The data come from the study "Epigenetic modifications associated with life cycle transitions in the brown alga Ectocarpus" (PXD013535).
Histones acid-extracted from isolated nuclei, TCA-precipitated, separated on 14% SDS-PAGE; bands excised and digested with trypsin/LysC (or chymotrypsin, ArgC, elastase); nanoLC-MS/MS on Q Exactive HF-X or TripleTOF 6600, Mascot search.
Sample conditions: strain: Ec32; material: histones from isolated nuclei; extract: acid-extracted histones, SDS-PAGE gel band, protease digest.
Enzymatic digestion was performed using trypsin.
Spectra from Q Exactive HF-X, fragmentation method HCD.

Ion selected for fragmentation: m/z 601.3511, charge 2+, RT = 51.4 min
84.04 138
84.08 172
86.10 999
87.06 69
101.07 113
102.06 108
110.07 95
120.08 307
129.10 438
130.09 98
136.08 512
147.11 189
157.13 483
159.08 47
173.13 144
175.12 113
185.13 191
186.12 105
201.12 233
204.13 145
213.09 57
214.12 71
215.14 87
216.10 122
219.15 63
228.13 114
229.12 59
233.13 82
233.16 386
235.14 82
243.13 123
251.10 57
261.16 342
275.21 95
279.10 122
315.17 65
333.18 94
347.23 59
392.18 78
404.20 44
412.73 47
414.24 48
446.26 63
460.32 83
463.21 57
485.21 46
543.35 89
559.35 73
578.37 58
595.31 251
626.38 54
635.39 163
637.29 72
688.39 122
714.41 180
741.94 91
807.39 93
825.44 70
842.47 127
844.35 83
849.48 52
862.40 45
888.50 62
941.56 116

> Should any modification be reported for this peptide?
No modifications to list.

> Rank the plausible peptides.
LFVQGNPVTVK
Chance of being right: 0.99
Also possible: none

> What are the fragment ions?
86.10 (imm(L/I)); 129.10 (y1-H2O); 233.16 (a2); 261.16 (b2); 120.08 (imm(F)); 147.11 (y1); 714.41 (y7); 84.08 (imm(K-NH3)); 84.04 (imm(Q-NH3)); 842.47 (y8); 101.07 (imm(Q)); 130.09 (y1-NH3); 543.35 (y5); 825.44 (y8-NH3); 87.06 (imm(N)); 347.23 (y3); 412.73 (y8-H2O^2)
Probably co-isolated: M[+15.9949]SHISTGGGASLELLEGK, 3+, precursor 601.64. Ions: 204.13 (y2); 333.18 (y3); 446.26 (y4); 559.35 (y5); 688.39 (y6); 888.50 (y8)